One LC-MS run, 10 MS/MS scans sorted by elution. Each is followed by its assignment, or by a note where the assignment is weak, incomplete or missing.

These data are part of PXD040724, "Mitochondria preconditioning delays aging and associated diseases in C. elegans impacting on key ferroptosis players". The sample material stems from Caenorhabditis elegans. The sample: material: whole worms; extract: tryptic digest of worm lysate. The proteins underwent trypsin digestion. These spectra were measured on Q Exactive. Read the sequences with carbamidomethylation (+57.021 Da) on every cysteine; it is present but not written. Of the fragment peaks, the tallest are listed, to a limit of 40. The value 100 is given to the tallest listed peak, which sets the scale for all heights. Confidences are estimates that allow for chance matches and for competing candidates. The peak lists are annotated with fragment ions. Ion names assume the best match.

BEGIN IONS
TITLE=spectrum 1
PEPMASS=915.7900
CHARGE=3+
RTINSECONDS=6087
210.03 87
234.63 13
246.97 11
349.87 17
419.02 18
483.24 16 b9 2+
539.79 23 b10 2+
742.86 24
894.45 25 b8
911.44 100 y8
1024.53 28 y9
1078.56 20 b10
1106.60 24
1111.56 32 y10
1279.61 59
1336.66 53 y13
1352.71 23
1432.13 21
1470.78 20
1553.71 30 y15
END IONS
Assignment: NASHKEQVALIGCGPASISCASFLAR at M+1 (prob. 90%)
Theoretical neutral mass: 2743.3534 Da
Bond coverage: 8 of 25
Precursor neutral mass: 2744.348 Da (M+1 peak)

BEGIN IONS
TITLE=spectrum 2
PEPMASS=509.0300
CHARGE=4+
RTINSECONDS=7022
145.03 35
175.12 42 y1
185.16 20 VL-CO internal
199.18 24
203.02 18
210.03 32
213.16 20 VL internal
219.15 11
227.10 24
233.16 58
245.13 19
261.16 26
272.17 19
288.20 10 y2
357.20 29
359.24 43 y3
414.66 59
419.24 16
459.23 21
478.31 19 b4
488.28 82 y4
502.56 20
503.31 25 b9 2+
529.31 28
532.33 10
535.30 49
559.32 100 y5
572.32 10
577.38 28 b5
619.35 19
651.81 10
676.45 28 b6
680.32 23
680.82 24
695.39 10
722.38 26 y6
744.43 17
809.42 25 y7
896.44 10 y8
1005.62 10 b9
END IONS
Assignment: KHVLVVLTDMSSYAEALR at M+1 (prob. 99%)
Theoretical neutral mass: 2031.0823 Da
Bond coverage: 12 of 17
Precursor neutral mass: 2032.091 Da (M+1 peak)

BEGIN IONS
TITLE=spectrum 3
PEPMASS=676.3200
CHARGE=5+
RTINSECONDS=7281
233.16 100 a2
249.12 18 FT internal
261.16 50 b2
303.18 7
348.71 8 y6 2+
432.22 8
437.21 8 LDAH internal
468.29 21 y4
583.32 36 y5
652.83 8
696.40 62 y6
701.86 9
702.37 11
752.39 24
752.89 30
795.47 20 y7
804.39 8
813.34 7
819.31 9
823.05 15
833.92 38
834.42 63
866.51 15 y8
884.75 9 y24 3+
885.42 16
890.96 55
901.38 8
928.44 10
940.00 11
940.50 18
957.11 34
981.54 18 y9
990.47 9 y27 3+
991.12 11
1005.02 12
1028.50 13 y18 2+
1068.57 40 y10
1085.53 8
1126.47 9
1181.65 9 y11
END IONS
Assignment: FLFTSESVSEGHPDKMCDQISDAVLDAHLK at M+1 (prob. 90%)
Theoretical neutral mass: 3375.5751 Da
Bond coverage: 12 of 29
Precursor neutral mass: 3376.564 Da (M+1 peak)

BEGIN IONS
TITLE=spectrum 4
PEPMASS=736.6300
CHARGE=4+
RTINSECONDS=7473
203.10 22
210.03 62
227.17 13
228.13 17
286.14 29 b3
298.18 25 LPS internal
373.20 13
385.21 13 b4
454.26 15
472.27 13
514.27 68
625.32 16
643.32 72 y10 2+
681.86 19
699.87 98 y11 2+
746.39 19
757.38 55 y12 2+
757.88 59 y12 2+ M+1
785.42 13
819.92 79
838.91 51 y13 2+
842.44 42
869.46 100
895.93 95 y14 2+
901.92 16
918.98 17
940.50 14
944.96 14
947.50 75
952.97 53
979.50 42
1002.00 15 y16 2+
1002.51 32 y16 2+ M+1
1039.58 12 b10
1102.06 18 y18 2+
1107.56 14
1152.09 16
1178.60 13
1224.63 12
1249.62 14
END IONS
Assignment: GIDVQQVSLVINYDLPSNRENYIHR at M+1 (prob. 65%); GIDVQQVSLVIN[Deamidated]YDLPSNRENYIHR (prob. 10%)
Either deamidation, or the instrument picked a heavier isotope.
Precursor neutral mass: 2942.491 Da (M+1 peak)

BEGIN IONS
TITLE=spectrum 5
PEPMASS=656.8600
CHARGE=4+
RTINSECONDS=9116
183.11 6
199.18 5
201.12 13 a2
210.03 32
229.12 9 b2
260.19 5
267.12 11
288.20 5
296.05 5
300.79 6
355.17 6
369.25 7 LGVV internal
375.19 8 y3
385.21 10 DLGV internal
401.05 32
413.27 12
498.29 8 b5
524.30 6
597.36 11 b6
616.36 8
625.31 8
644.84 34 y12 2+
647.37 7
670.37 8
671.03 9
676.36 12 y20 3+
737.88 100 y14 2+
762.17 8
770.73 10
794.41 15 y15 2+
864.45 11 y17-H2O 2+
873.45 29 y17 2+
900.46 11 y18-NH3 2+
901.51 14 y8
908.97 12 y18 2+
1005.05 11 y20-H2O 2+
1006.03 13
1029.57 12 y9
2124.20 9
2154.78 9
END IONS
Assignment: LDLGVVPLAGTIGEGTTQGLDKLAER at M+1 (prob. 90%)
Theoretical neutral mass: 2622.4228 Da
Bond coverage: 11 of 25
Precursor neutral mass: 2623.411 Da (M+1 peak)

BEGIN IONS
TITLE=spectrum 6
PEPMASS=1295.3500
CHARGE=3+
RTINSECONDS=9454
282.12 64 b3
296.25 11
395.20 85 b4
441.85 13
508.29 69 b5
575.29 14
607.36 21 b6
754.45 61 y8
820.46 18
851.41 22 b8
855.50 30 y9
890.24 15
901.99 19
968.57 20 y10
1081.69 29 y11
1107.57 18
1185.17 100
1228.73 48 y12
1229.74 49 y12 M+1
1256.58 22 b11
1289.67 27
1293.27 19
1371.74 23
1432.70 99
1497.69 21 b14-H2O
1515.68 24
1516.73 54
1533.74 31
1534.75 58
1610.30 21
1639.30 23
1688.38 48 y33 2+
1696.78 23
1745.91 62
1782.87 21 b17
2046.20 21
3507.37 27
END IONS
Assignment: SGHIIVDEYQNTSAPGILSVGDDTGKFLLTPVAIAAGR at M+1 (prob. 90%)
Theoretical neutral mass: 3882.0163 Da
Bond coverage: 12 of 37
Precursor neutral mass: 3883.028 Da (M+1 peak)

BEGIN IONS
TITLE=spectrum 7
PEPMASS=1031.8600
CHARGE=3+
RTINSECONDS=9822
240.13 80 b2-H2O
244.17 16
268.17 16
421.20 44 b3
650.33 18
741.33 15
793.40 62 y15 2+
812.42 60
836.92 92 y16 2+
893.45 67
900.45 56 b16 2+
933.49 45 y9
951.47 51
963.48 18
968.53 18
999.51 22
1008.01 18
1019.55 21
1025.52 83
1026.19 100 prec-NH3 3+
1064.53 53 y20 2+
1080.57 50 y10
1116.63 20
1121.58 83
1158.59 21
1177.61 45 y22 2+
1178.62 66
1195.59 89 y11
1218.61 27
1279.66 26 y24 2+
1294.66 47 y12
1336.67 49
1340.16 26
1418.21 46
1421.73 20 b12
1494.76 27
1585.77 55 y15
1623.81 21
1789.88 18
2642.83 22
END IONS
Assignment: EKYN[Deamidated]GFLINLIDSPGHVDFSSEVTAALR (prob. 70%); EKYNGFLINLIDSPGHVDFSSEVTAALR at M+1 (prob. 20%)
Either deamidation, or the instrument picked a heavier isotope.
Precursor neutral mass: 3092.558 Da

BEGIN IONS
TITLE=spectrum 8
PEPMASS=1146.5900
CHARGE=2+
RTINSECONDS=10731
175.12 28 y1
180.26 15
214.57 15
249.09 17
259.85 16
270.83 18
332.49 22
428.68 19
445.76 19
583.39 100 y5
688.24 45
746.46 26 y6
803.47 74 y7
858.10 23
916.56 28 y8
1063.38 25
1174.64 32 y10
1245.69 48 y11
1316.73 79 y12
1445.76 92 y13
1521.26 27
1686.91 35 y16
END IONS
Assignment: AATTMEGAIEAAEELGYPVLVR at M+1 (prob. 90%)
Theoretical neutral mass: 2290.1515 Da
Bond coverage: 10 of 21
Precursor neutral mass: 2291.165 Da (M+1 peak)

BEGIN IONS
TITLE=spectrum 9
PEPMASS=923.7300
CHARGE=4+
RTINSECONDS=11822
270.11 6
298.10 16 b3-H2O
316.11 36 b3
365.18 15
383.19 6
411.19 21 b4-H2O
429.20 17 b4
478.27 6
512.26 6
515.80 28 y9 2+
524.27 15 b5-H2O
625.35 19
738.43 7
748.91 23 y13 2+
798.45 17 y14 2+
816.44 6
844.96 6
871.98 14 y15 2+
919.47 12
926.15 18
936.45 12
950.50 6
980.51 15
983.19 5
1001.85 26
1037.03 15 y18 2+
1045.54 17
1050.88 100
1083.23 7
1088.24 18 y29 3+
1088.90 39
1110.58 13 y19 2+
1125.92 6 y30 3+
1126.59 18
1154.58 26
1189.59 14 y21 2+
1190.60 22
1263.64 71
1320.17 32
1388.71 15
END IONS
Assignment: EGELIFGVAHIFASFNDTFVHITDISGRETIVR at M+1 (prob. 55%); EGELIFGVAHIFASFN[Deamidated]DTFVHITDISGRETIVR (prob. 30%)
Either deamidation, or the instrument picked a heavier isotope.
Precursor neutral mass: 3690.891 Da (M+1 peak)

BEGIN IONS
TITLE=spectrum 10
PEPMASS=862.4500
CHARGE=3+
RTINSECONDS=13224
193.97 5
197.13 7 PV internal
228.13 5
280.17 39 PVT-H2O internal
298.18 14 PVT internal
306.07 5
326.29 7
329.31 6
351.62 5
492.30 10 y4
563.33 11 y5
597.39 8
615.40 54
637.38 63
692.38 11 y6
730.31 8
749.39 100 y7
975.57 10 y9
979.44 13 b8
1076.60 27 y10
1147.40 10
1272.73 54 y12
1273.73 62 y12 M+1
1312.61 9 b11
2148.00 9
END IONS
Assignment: WTCFAALEYGLPVTLIGEAVFAR at M+1 (prob. 90%)
Theoretical neutral mass: 2583.3196 Da
Bond coverage: 8 of 22
Precursor neutral mass: 2584.328 Da (M+1 peak)